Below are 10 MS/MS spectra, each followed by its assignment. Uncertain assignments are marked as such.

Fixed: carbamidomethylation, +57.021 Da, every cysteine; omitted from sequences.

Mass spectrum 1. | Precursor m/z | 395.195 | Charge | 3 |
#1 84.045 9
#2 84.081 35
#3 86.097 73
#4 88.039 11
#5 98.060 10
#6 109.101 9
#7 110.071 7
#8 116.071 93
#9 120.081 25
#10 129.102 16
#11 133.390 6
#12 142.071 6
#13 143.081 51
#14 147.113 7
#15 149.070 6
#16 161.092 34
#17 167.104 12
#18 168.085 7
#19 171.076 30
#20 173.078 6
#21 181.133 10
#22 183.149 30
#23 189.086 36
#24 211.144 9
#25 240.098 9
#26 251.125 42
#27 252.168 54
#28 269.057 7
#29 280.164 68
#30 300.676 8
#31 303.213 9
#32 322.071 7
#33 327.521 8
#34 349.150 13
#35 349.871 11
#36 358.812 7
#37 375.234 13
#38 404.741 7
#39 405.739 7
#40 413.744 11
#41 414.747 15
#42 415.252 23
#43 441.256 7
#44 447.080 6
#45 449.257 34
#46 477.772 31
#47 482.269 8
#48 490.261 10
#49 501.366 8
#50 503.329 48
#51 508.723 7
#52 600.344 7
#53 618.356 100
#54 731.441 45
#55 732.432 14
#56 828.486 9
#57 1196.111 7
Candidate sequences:
  STS[+79.9663]PLDSLRK (probable)
PTMs: phosphorylation on S3
Formula: C46H83N14O20P
Theoretical neutral mass: 1182.5646 Da
Order taken from the database: S1-T2, S7-L8
Fragment assignments:
#1 84.045 9 (?)
#2 84.081 35 (immonium K-NH3)
#3 86.097 73 (immonium L/I)
#4 88.039 11 (immonium D)
#5 98.060 10 (?)
#6 109.101 9 (?)
#7 110.071 7 (?)
#8 116.071 93 (?)
#9 120.081 25 (?)
#10 129.102 16 (y1-H2O)
#11 133.390 6 (?)
#12 142.071 6 (?)
#13 143.081 51 (?)
#14 147.113 7 (y1)
#15 149.070 6 (?)
#16 161.092 34 (a2)
#17 167.104 12 (?)
#18 168.085 7 (?)
#19 171.076 30 (b2-H2O)
#20 173.078 6 (?)
#21 181.133 10 (?)
#22 183.149 30 (internal-PL-CO)
#23 189.086 36 (b2)
#24 211.144 9 (internal-PL)
#25 240.098 9 (?)
#26 251.125 42 (?)
#27 252.168 54 (y4^2)
#28 269.057 7 (internal-TS[+79.9663])
#29 280.164 68 (?)
#30 300.676 8 (y5-H2O^2)
#31 303.213 9 (y2)
#32 322.071 7 (?)
#33 327.521 8 (?)
#34 349.150 13 (?)
#35 349.871 11 (?)
#36 358.812 7 (?)
#37 375.234 13 (?)
#38 404.741 7 (?)
#39 405.739 7 (y7-H2O^2)
#40 413.744 11 (?)
#41 414.747 15 (y7^2)
#42 415.252 23 (?)
#43 441.256 7 (?)
#44 447.080 6 (?)
#45 449.257 34 (y8-H3PO4^2)
#46 477.772 31 (?)
#47 482.269 8 (?)
#48 490.261 10 (?)
#49 501.366 8 (?)
#50 503.329 48 (y4)
#51 508.723 7 (?)
#52 600.344 7 (y5-H2O)
#53 618.356 100 (y5)
#54 731.441 45 (y6)
#55 732.432 14 (y6 iso1)
#56 828.486 9 (y7)
#57 1196.111 7 (?)

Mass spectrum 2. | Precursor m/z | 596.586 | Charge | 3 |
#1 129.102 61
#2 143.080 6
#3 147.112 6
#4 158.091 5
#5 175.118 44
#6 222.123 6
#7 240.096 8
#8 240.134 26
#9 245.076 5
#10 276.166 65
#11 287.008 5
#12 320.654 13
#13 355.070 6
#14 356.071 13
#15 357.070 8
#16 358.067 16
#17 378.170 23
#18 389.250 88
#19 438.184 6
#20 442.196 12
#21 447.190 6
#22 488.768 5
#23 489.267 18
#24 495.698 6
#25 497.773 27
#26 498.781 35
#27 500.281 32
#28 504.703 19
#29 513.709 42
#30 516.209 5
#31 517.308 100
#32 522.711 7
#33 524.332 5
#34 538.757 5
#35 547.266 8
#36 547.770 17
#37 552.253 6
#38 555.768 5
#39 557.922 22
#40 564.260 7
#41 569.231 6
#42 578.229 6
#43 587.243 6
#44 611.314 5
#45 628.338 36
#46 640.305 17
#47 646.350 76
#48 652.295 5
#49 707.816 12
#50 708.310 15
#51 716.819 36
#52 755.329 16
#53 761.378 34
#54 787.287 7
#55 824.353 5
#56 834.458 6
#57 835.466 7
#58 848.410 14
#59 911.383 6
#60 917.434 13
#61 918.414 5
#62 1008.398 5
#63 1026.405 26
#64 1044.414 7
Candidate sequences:
  EKERDDS[+79.9663]SDEQITR (probable)
  EKERDDSS[+79.9663]DEQITR (outside chance)
Localization is not certain.
PTMs: phosphorylation on S7
Formula: C66H111N22O34P
Theoretical neutral mass: 1786.7371 Da
Order taken from the database: E1-S7
Fragment assignments (first sequence):
#1 129.102 61 (?)
#2 143.080 6 (?)
#3 147.112 6 (?)
#4 158.091 5 (y1-NH3)
#5 175.118 44 (y1)
#6 222.123 6 (?)
#7 240.096 8 (?)
#8 240.134 26 (b2-H2O)
#9 245.076 5 (internal-DE)
#10 276.166 65 (y2)
#11 287.008 5 (?)
#12 320.654 13 (b5-H2O^2)
#13 355.070 6 (?)
#14 356.071 13 (?)
#15 357.070 8 (?)
#16 358.067 16 (?)
#17 378.170 23 (b6-H2O^2)
#18 389.250 88 (y3)
#19 438.184 6 (?)
#20 442.196 12 (?)
#21 447.190 6 (?)
#22 488.768 5 (?)
#23 489.267 18 (?)
#24 495.698 6 (?)
#25 497.773 27 (?)
#26 498.781 35 (?)
#27 500.281 32 (y4-NH3)
#28 504.703 19 (?)
#29 513.709 42 (?)
#30 516.209 5 (internal-ERDD)
#31 517.308 100 (y4)
#32 522.711 7 (b9-H3PO4^2)
#33 524.332 5 (?)
#34 538.757 5 (?)
#35 547.266 8 (?)
#36 547.770 17 (?)
#37 552.253 6 (?)
#38 555.768 5 (?)
#39 557.922 22 (?)
#40 564.260 7 (?)
#41 569.231 6 (?)
#42 578.229 6 (?)
#43 587.243 6 (?)
#44 611.314 5 (?)
#45 628.338 36 (y5-H2O)
#46 640.305 17 (b5-H2O)
#47 646.350 76 (y5)
#48 652.295 5 (y11-H3PO4^2)
#49 707.816 12 (?)
#50 708.310 15 (?)
#51 716.819 36 (y12-H3PO4^2)
#52 755.329 16 (b6-H2O)
#53 761.378 34 (y6)
#54 787.287 7 (?)
#55 824.353 5 (?)
#56 834.458 6 (?)
#57 835.466 7 (?)
#58 848.410 14 (y7)
#59 911.383 6 (?)
#60 917.434 13 (y8-H3PO4)
#61 918.414 5 (?)
#62 1008.398 5 (?)
#63 1026.405 26 (?)
#64 1044.414 7 (b9-H3PO4)

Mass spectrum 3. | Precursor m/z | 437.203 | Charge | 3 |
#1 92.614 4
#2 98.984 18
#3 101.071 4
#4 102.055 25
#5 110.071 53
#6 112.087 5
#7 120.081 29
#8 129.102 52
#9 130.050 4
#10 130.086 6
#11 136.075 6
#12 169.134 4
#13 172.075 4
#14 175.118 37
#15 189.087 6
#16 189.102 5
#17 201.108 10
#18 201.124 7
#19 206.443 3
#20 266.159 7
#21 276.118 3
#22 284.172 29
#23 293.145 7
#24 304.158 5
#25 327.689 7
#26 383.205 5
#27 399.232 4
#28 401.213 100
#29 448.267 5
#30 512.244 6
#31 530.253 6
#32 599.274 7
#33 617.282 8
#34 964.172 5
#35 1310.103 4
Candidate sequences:
  HKLS[+79.9663]FSEPER (probable)
  HKLSFS[+79.9663]EPER (outside chance)
Localization is not certain.
PTMs: phosphorylation on S4
Formula: C54H85N16O20P
Theoretical neutral mass: 1308.5864 Da
Order taken from the database: H1-K2, L3-F5
Fragment assignments (first sequence):
#1 92.614 4 (?)
#2 98.984 18 (?)
#3 101.071 4 (?)
#4 102.055 25 (immonium E)
#5 110.071 53 (immonium H)
#6 112.087 5 (immonium R-NH3)
#7 120.081 29 (immonium F)
#8 129.102 52 (?)
#9 130.050 4 (?)
#10 130.086 6 (?)
#11 136.075 6 (?)
#12 169.134 4 (?)
#13 172.075 4 (?)
#14 175.118 37 (y1)
#15 189.087 6 (?)
#16 189.102 5 (?)
#17 201.108 10 (y3^2)
#18 201.124 7 (?)
#19 206.443 3 (?)
#20 266.159 7 (b2)
#21 276.118 3 (?)
#22 284.172 29 (?)
#23 293.145 7 (?)
#24 304.158 5 (y2)
#25 327.689 7 (?)
#26 383.205 5 (y3-H2O)
#27 399.232 4 (?)
#28 401.213 100 (y3)
#29 448.267 5 (b4-H3PO4)
#30 512.244 6 (y4-H2O)
#31 530.253 6 (y4)
#32 599.274 7 (y5-H2O)
#33 617.282 8 (y5)
#34 964.172 5 (?)
#35 1310.103 4 (?)

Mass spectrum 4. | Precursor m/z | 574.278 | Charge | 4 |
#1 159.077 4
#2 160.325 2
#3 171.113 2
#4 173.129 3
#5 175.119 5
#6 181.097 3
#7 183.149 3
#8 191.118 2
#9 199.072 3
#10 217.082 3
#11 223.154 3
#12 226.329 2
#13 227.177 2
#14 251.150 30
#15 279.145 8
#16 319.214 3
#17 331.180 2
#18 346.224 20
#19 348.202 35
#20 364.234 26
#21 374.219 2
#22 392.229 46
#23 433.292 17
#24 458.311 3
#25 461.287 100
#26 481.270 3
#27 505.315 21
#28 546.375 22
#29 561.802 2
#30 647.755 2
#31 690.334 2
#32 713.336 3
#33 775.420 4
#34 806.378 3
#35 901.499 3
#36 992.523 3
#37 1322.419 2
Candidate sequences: unknown

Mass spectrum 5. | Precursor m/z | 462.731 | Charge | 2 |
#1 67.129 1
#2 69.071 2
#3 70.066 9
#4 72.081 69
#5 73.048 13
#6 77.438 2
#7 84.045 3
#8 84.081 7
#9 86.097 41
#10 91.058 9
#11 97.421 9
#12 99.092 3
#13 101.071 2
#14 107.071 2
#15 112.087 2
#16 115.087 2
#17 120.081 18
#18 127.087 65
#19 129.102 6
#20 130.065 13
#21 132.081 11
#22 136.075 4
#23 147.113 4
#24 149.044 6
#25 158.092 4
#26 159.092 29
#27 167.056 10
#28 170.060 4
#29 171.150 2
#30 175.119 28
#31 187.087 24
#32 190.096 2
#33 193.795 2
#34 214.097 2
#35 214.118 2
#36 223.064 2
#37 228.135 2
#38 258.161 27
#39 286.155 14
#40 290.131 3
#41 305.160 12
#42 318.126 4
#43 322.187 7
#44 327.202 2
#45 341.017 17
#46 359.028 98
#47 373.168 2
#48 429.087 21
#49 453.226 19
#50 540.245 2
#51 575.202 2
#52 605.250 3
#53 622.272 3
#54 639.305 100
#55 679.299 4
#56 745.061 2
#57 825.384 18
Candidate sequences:
  VADVT[+79.9663]IAR (secure)
PTMs: phosphorylation on T5
Formula: C36H66N11O15P
Theoretical neutral mass: 923.4477 Da
Order taken from the database: A2-D3, T5-I6
Fragment assignments:
#1 67.129 1 (?)
#2 69.071 2 (?)
#3 70.066 9 (?)
#4 72.081 69 (immonium V)
#5 73.048 13 (?)
#6 77.438 2 (?)
#7 84.045 3 (?)
#8 84.081 7 (?)
#9 86.097 41 (immonium L/I)
#10 91.058 9 (?)
#11 97.421 9 (?)
#12 99.092 3 (?)
#13 101.071 2 (?)
#14 107.071 2 (?)
#15 112.087 2 (immonium R-NH3)
#16 115.087 2 (?)
#17 120.081 18 (?)
#18 127.087 65 (?)
#19 129.102 6 (?)
#20 130.065 13 (?)
#21 132.081 11 (?)
#22 136.075 4 (?)
#23 147.113 4 (?)
#24 149.044 6 (?)
#25 158.092 4 (y1-NH3)
#26 159.092 29 (?)
#27 167.056 10 (?)
#28 170.060 4 (?)
#29 171.150 2 (?)
#30 175.119 28 (y1)
#31 187.087 24 (?)
#32 190.096 2 (?)
#33 193.795 2 (?)
#34 214.097 2 (?)
#35 214.118 2 (?)
#36 223.064 2 (?)
#37 228.135 2 (?)
#38 258.161 27 (?)
#39 286.155 14 (?)
#40 290.131 3 (?)
#41 305.160 12 (?)
#42 318.126 4 (?)
#43 322.187 7 (?)
#44 327.202 2 (?)
#45 341.017 17 (?)
#46 359.028 98 (?)
#47 373.168 2 (?)
#48 429.087 21 (?)
#49 453.226 19 (?)
#50 540.245 2 (y4)
#51 575.202 2 (?)
#52 605.250 3 (?)
#53 622.272 3 (y5-NH3)
#54 639.305 100 (y5)
#55 679.299 4 (b6)
#56 745.061 2 (?)
#57 825.384 18 (y7)

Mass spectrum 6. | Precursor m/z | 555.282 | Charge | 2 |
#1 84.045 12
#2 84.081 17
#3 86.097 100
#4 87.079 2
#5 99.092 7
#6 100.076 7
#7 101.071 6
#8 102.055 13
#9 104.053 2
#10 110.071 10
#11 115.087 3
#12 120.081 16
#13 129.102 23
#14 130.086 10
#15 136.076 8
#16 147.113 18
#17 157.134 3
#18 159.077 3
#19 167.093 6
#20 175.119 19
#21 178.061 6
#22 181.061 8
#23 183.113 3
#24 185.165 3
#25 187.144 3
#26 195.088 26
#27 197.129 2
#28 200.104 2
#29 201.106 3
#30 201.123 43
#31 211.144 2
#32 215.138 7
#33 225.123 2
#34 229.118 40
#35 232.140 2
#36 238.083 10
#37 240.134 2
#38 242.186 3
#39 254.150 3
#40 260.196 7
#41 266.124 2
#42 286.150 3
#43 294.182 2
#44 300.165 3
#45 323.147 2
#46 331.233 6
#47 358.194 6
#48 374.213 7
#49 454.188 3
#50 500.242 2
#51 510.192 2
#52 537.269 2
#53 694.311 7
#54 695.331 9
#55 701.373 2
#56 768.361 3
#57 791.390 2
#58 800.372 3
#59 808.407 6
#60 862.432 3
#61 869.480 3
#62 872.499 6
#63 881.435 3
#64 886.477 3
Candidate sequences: no peptide assigned

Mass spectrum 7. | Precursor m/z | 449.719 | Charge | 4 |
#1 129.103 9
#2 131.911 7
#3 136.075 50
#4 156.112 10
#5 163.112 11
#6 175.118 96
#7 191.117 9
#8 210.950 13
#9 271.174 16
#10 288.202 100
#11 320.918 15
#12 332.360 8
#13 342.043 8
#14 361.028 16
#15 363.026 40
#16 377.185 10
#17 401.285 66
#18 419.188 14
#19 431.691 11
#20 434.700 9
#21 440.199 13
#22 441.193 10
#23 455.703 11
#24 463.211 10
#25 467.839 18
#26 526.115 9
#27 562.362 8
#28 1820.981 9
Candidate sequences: not identified

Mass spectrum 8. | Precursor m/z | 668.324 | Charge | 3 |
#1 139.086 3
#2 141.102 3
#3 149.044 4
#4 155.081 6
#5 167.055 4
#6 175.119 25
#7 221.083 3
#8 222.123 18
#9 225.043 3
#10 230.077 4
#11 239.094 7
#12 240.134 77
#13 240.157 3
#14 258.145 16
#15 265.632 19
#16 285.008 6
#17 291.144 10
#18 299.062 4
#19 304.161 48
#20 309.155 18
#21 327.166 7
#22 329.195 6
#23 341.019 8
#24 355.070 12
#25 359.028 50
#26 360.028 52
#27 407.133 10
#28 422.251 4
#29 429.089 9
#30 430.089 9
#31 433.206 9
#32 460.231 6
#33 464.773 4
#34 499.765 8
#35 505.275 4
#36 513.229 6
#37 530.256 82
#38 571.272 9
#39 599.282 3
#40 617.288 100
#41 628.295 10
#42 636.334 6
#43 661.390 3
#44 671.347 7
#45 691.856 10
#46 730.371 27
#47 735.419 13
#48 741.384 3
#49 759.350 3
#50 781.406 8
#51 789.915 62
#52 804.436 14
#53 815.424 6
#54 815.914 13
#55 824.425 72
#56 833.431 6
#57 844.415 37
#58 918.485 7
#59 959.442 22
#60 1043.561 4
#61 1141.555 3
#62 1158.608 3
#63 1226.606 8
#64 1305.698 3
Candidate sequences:
  EKS[+79.9663]PVRGPIDNLSPEER (secure)
PTMs: phosphorylation on S3
Formula: C81H136N25O32P
Theoretical neutral mass: 2001.9521 Da
Order taken from the database: E1-K2, G7-I9
Fragment assignments:
#1 139.086 3 (?)
#2 141.102 3 (?)
#3 149.044 4 (?)
#4 155.081 6 (internal-GP)
#5 167.055 4 (?)
#6 175.119 25 (y1)
#7 221.083 3 (?)
#8 222.123 18 (?)
#9 225.043 3 (?)
#10 230.077 4 (internal-DN)
#11 239.094 7 (?)
#12 240.134 77 (b2-H2O)
#13 240.157 3 (?)
#14 258.145 16 (b2)
#15 265.632 19 (y4^2)
#16 285.008 6 (?)
#17 291.144 10 (?)
#18 299.062 4 (?)
#19 304.161 48 (y2)
#20 309.155 18 (?)
#21 327.166 7 (b3-H3PO4)
#22 329.195 6 (?)
#23 341.019 8 (?)
#24 355.070 12 (?)
#25 359.028 50 (?)
#26 360.028 52 (?)
#27 407.133 10 (b3-H2O)
#28 422.251 4 (?)
#29 429.089 9 (?)
#30 430.089 9 (?)
#31 433.206 9 (y3)
#32 460.231 6 (?)
#33 464.773 4 (?)
#34 499.765 8 (?)
#35 505.275 4 (?)
#36 513.229 6 (y4-NH3)
#37 530.256 82 (y4)
#38 571.272 9 (b10-H2O^2)
#39 599.282 3 (y5-H2O)
#40 617.288 100 (y5)
#41 628.295 10 (b11-H2O^2)
#42 636.334 6 (?)
#43 661.390 3 (?)
#44 671.347 7 (?)
#45 691.856 10 (y12^2)
#46 730.371 27 (y6)
#47 735.419 13 (?)
#48 741.384 3 (y13^2)
#49 759.350 3 (b6-H2O)
#50 781.406 8 (y14-NH3^2)
#51 789.915 62 (y14^2)
#52 804.436 14 (?)
#53 815.424 6 (?)
#54 815.914 13 (?)
#55 824.425 72 (y15-H3PO4^2)
#56 833.431 6 (?)
#57 844.415 37 (y7)
#58 918.485 7 (?)
#59 959.442 22 (y8)
#60 1043.561 4 (?)
#61 1141.555 3 (?)
#62 1158.608 3 (?)
#63 1226.606 8 (y11)
#64 1305.698 3 (?)

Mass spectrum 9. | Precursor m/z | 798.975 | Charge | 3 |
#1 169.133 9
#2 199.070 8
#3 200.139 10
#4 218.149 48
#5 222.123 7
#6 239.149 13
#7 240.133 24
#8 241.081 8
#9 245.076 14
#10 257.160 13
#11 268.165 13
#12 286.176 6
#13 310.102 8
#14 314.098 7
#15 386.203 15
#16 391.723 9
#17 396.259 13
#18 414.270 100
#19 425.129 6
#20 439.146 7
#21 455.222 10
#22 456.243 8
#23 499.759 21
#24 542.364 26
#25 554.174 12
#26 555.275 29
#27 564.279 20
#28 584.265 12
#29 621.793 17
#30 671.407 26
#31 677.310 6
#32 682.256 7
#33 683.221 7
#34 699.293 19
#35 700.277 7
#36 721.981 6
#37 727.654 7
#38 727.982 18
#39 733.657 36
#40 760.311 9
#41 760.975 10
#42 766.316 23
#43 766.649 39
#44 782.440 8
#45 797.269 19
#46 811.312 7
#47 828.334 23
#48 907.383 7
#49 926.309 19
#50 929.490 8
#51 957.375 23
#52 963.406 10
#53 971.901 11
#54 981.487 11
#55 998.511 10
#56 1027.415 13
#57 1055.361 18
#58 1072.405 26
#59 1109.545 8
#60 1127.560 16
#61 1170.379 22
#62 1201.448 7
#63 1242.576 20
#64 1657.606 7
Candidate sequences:
  KQES[+79.9663]EDEEDES[+79.9663]EEEKPVAK (secure)
PTMs: phosphorylation on S4 and phosphorylation on S11
Formula: C90H145N23O49P2
Theoretical neutral mass: 2393.9037 Da
Order taken from the database: K1-Q2, S4-D6, E10-S11, P16-V17, A18-K19
Fragment assignments:
#1 169.133 9 (?)
#2 199.070 8 (?)
#3 200.139 10 (y2-H2O)
#4 218.149 48 (y2)
#5 222.123 7 (?)
#6 239.149 13 (b2-H2O)
#7 240.133 24 (b2-NH3)
#8 241.081 8 (?)
#9 245.076 14 (internal-ED)
#10 257.160 13 (b2)
#11 268.165 13 (internal-PVA)
#12 286.176 6 (?)
#13 310.102 8 (?)
#14 314.098 7 (?)
#15 386.203 15 (b3)
#16 391.723 9 (y7-H2O^2)
#17 396.259 13 (y4-H2O)
#18 414.270 100 (y4)
#19 425.129 6 (?)
#20 439.146 7 (?)
#21 455.222 10 (b4-H3PO4)
#22 456.243 8 (y8-H2O^2)
#23 499.759 21 (y9-H3PO4^2)
#24 542.364 26 (y5)
#25 554.174 12 (?)
#26 555.275 29 (?)
#27 564.279 20 (y10-H3PO4^2)
#28 584.265 12 (b5-H3PO4)
#29 621.793 17 (y11-H3PO4^2)
#30 671.407 26 (y6)
#31 677.310 6 (?)
#32 682.256 7 (?)
#33 683.221 7 (?)
#34 699.293 19 (b6-H3PO4)
#35 700.277 7 (?)
#36 721.981 6 (?)
#37 727.654 7 (?)
#38 727.982 18 (?)
#39 733.657 36 (?)
#40 760.311 9 (?)
#41 760.975 10 (?)
#42 766.316 23 (parent-H3PO4^3)
#43 766.649 39 (parent-H3PO4^3 iso1)
#44 782.440 8 (y7-H2O)
#45 797.269 19 (b6)
#46 811.312 7 (?)
#47 828.334 23 (b7-H3PO4)
#48 907.383 7 (?)
#49 926.309 19 (b7)
#50 929.490 8 (y8)
#51 957.375 23 (b8-H3PO4)
#52 963.406 10 (?)
#53 971.901 11 (?)
#54 981.487 11 (?)
#55 998.511 10 (y9-H3PO4)
#56 1027.415 13 (?)
#57 1055.361 18 (b8)
#58 1072.405 26 (b9-H3PO4)
#59 1109.545 8 (?)
#60 1127.560 16 (y10-H3PO4)
#61 1170.379 22 (b9)
#62 1201.448 7 (b10-H3PO4)
#63 1242.576 20 (y11-H3PO4)
#64 1657.606 7 (?)

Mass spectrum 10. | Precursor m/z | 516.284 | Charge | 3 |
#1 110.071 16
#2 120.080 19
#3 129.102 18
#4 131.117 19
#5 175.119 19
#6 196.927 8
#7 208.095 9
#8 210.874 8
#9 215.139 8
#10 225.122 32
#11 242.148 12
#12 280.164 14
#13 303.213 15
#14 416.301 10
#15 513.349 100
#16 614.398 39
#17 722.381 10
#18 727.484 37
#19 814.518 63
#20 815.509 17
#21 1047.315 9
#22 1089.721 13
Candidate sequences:
  LQNS[+79.9663]PLSLTPIKR (secure)
PTMs: phosphorylation on S4
Formula: C65H116N19O22P
Theoretical neutral mass: 1545.8280 Da
Order taken from the database: L1-Q2, N3-L6
Fragment assignments:
#1 110.071 16 (?)
#2 120.080 19 (?)
#3 129.102 18 (?)
#4 131.117 19 (?)
#5 175.119 19 (y1)
#6 196.927 8 (?)
#7 208.095 9 (?)
#8 210.874 8 (?)
#9 215.139 8 (internal-LT)
#10 225.122 32 (b2-NH3)
#11 242.148 12 (b2)
#12 280.164 14 (?)
#13 303.213 15 (y2)
#14 416.301 10 (y3)
#15 513.349 100 (y4)
#16 614.398 39 (y5)
#17 722.381 10 (b7-H3PO4)
#18 727.484 37 (y6)
#19 814.518 63 (y7)
#20 815.509 17 (y7 iso1)
#21 1047.315 9 (?)
#22 1089.721 13 (?)

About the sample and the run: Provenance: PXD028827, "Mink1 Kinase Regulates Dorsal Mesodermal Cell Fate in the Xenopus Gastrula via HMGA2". The analysed material came from Xenopus tropicalis. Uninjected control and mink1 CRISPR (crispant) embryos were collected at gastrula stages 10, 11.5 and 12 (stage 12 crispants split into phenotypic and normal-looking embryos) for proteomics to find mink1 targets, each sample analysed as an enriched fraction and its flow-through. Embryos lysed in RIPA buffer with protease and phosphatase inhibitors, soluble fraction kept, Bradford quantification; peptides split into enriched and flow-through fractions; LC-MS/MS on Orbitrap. Instrument | LTQ Orbitrap Elite.